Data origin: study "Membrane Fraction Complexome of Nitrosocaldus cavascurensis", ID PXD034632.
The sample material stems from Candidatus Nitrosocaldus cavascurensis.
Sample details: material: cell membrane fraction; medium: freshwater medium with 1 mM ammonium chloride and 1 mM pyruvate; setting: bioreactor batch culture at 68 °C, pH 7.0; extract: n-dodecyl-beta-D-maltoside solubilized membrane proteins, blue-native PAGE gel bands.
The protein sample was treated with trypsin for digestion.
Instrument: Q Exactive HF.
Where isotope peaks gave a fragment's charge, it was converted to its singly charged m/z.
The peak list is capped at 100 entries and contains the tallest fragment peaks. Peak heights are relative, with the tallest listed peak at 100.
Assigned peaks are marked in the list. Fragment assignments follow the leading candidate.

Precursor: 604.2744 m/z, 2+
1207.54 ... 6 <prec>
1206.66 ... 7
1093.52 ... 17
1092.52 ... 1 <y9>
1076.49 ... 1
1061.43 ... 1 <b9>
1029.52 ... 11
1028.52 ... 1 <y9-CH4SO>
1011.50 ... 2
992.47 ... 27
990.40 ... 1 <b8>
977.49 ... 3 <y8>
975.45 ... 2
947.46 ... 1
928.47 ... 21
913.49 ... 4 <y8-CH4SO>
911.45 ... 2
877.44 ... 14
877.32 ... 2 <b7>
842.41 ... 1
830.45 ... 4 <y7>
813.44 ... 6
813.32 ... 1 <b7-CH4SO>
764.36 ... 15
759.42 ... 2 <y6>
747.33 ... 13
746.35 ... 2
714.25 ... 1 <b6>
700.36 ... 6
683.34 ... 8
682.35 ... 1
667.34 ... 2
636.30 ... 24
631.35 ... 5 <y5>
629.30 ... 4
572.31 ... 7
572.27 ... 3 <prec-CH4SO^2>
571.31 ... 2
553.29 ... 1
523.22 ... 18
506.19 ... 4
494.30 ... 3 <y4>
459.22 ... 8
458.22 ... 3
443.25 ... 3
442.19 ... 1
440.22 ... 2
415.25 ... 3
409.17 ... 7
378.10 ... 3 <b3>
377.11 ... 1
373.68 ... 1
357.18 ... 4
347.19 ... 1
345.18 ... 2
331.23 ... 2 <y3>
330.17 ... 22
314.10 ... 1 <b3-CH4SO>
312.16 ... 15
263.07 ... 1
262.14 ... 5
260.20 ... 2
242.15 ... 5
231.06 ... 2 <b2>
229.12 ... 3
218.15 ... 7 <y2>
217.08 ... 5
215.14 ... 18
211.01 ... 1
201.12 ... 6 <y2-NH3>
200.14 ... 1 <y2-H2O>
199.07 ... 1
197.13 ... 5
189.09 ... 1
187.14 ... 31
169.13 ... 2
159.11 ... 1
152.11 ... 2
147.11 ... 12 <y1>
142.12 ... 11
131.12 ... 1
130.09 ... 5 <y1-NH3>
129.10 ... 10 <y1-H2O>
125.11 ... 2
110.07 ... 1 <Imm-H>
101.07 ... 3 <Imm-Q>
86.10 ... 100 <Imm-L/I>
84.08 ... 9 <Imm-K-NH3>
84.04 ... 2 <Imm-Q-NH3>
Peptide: DDM(+15.99)AQHYLAK (99%)
Monoisotopic mass: 1206.5339 Da; Bond coverage: 9 of 9; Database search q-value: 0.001; Protein: Thermosome subunit (ths, A0A2K5ANY4); Species: Candidatus Nitrosocaldus; Specificity: one end was not made by the enzyme